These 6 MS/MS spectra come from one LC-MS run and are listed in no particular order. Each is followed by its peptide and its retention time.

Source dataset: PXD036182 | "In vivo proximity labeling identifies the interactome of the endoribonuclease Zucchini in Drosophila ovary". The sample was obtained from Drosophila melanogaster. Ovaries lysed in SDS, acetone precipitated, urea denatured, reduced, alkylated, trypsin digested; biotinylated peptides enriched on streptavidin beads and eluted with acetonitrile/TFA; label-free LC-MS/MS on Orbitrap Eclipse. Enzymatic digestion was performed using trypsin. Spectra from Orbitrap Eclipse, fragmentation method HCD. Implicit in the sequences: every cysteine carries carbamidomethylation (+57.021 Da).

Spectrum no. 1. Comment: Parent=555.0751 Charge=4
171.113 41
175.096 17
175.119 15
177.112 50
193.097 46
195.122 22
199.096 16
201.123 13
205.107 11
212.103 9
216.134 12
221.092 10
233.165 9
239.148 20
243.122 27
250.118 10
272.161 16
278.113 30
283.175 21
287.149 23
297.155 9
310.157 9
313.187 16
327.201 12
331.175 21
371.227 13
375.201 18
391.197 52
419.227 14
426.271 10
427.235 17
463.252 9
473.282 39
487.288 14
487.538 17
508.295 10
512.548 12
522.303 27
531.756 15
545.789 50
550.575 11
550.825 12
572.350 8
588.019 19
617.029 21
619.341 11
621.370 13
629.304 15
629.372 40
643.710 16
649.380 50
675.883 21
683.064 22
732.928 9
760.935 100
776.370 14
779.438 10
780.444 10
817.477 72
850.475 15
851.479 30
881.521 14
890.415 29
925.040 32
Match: GLTPSKIGIILRDSHGVAQVR
Confidence: 99%
Peak assignments:
175.119  y1
473.282  y4
572.350  y5
629.372  y6
427.235  y8(2+)
619.341  y11(2+)
675.883  y12(2+)
760.935  y14(2+)
817.477  y15(2+)
881.521  y16(2+)
588.019  y16(3+)
925.040  y17(2+)
617.029  y17(3+)
649.380  y18(3+)
487.288  y18(4+)
683.064  y19(3+)
512.548  y19(4+)
171.113  b2
272.161  b3
550.575  precursor-H2O(4+)
216.134  int(SK)
313.187  int(PSK)
426.271  int(PSKI)
487.538  y18(4+)+i
550.825  precursor-H2O(4+)+i
Retention time: 31.3 min

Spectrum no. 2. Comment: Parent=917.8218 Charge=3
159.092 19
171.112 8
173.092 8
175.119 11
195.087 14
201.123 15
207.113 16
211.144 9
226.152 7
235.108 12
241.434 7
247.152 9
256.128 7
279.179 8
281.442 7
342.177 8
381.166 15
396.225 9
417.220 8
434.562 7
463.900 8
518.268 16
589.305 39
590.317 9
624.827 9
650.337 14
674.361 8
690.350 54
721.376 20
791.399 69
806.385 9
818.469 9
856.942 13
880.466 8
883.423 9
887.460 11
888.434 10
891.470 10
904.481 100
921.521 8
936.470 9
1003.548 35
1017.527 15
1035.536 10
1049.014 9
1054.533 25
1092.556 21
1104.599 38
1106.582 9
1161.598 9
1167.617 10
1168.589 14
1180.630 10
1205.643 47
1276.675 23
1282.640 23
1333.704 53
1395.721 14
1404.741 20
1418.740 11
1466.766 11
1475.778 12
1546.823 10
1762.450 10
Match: GHWLGVAGGTVGLAAAGATTVLTTATNAGR
Confidence: 99%
Peak assignments:
175.119  y1
417.220  y4
518.268  y5
589.305  y6
690.350  y7
791.399  y8
904.481  y9
1003.548  y10
1104.599  y11
1333.704  y14
1404.741  y15
195.087  b2
381.166  b3
650.337  b6
721.376  b7
936.470  b10
1035.536  b11
1092.556  b12
1205.643  b13
1276.675  b14
674.361  b15(2+)
1418.740  b16
1475.778  b17
1546.823  b18
887.460  y9-NH3
1017.527  b11-H2O
171.112  int(LG)
173.092  int(AT)
201.123  int(TV)
159.092  immonium W
Retention time: 61.6 min

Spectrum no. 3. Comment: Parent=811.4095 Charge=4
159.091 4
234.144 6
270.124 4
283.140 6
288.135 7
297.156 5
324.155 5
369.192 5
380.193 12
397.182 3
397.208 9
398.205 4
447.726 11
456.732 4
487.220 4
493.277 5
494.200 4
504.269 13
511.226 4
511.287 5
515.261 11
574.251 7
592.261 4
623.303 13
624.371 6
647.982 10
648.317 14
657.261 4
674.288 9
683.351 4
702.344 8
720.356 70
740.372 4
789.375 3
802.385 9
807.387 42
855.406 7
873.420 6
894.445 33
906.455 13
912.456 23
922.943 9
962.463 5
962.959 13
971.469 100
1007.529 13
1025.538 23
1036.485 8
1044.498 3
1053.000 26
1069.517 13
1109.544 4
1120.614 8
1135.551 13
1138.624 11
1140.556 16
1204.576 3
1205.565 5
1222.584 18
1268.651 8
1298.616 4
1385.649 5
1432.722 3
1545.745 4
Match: WTVQPAGATLLYPGQNNYKAYVSPPEYSK
Confidence: 99%
Peak assignments:
234.144  y2
397.208  y3
623.303  y5
720.356  y6
807.387  y7
906.455  y8
1069.517  y9
1140.556  y10
1268.651  y11
1545.745  y13
922.943  y16(2+)
971.469  y17(2+)
647.982  y17(3+)
1053.000  y18(2+)
1109.544  y19(2+)
288.135  b2
515.261  b4
683.351  b6
740.372  b7
912.456  b9
1025.538  b10
1138.624  b11
789.375  y7-H2O
962.463  y17-H2O(2+)
962.959  y17-NH3(2+)
1044.498  y18-NH3(2+)
270.124  b2-H2O
369.192  b3-H2O
1007.529  b10-H2O
1120.614  b11-H2O
283.140  int(PGQ)
297.156  int(QPA)
324.155  int(PPE)
397.182  int(PGQN)
398.205  int(PAGAT)
487.220  int(PPEY)
511.226  int(PGQNN)
511.287  int(PAGATL)
574.251  int(PPEYS)
674.288  int(PGQNNY)
159.091  immonium W
648.317  y17(3+)+i
Retention time: 43.9 min

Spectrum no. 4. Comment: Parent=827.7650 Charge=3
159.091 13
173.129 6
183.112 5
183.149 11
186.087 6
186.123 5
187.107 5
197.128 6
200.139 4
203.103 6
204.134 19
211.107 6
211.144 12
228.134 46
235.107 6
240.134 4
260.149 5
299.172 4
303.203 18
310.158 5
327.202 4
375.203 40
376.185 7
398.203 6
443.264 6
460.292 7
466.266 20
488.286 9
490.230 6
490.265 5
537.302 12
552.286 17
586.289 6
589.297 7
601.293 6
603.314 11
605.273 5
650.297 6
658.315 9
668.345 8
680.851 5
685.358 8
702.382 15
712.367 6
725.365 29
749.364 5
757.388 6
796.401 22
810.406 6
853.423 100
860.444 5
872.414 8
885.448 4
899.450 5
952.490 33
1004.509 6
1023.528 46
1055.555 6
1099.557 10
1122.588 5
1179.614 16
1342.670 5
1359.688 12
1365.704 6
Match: LNFIDVGTGSLGQGVAVGAGMAYVGK
Confidence: 99%
Peak assignments:
204.134  y2
303.203  y3
466.266  y4
537.302  y5
668.345  y6
725.365  y7
796.401  y8
853.423  y9
952.490  y10
1023.528  y11
1122.588  y12
1179.614  y13
228.134  b2
375.203  b3
488.286  b4
603.314  b5
702.382  b6
860.444  b8
1004.509  b10
1359.688  b14
186.123  y2-H2O
187.107  y2-NH3
211.107  b2-NH3
586.289  b5-NH3
685.358  b6-NH3
1342.670  b14-NH3
200.139  a2
460.292  a4
186.087  int(GQ)
235.107  int(AY)
299.172  int(LGQ)
327.202  int(GVAV)
376.185  int(FID)
490.230  int(NFID)
Retention time: 56.5 min

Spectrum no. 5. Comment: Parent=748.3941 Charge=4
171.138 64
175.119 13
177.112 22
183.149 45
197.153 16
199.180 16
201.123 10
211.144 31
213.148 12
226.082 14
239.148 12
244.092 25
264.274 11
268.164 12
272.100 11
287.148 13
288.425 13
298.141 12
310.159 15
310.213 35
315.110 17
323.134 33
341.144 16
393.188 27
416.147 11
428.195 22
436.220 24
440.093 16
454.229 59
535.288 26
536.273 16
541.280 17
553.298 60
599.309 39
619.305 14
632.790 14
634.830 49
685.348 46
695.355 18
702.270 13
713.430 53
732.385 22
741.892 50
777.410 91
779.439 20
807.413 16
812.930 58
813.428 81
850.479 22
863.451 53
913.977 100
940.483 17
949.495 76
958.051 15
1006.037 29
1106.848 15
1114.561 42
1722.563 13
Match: ENPLVPLGCLATTAALTAGLYNFRTGNR
Confidence: 99%
Peak assignments:
175.119  y1
599.309  y10(2+)
634.830  y11(2+)
685.348  y12(2+)
741.892  y13(2+)
777.410  y14(2+)
812.930  y15(2+)
863.451  y16(2+)
913.977  y17(2+)
949.495  y18(2+)
1006.037  y19(2+)
1114.561  y21(2+)
813.428  y23(3+)
244.092  b2
341.144  b3
454.229  b4
553.298  b5
732.385  y6-H2O
940.483  y18-H2O(2+)
226.082  b2-H2O
323.134  b3-H2O
436.220  b4-H2O
535.288  b5-H2O
536.273  b5-NH3
183.149  int(PL-CO)
211.144  int(PL)
268.164  int(PLG)
310.213  int(PLV)
428.195  int(PLGC)
541.280  int(PLGCL)
Retention time: 81.8 min

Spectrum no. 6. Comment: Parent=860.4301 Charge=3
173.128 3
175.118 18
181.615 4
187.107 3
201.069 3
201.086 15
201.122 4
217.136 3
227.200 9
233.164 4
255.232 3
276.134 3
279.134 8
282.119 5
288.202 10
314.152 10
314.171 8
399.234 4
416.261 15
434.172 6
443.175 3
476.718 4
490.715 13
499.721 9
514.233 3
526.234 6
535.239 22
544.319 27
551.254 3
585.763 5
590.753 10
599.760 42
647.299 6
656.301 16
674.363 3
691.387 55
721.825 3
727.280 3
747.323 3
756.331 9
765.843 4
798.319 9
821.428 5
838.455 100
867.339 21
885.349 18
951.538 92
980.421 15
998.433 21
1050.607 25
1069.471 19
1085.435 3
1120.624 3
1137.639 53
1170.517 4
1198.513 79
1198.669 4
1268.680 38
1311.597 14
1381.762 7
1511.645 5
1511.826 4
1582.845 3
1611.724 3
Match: SGHPTSCASIAEIMSVLFFQQLR
Confidence: 99%
Peak assignments:
175.118  y1
288.202  y2
416.261  y3
544.319  y4
691.387  y5
838.455  y6
951.538  y7
1050.607  y8
1137.639  y9
1268.680  y10
1381.762  y11
282.119  b3
727.280  b7
798.319  b8
885.349  b9
443.175  b9(2+)
998.433  b10
499.721  b10(2+)
1069.471  b11
535.239  b11(2+)
1198.513  b12
599.760  b12(2+)
1311.597  b13
656.301  b13(2+)
721.825  b14(2+)
399.234  y3-NH3
674.363  y5-NH3
821.428  y6-NH3
867.339  b9-H2O
434.172  b9-H2O(2+)
980.421  b10-H2O
490.715  b10-H2O(2+)
526.234  b11-H2O(2+)
590.753  b12-H2O(2+)
647.299  b13-H2O(2+)
1511.645  b15-H2O
756.331  b15-H2O(2+)
1170.517  a12
173.128  int(SI-CO)
187.107  int(SV)
201.086  int(AE)
201.122  int(SI)
276.134  int(FQ)
314.171  int(IAE)
Retention time: 94.0 min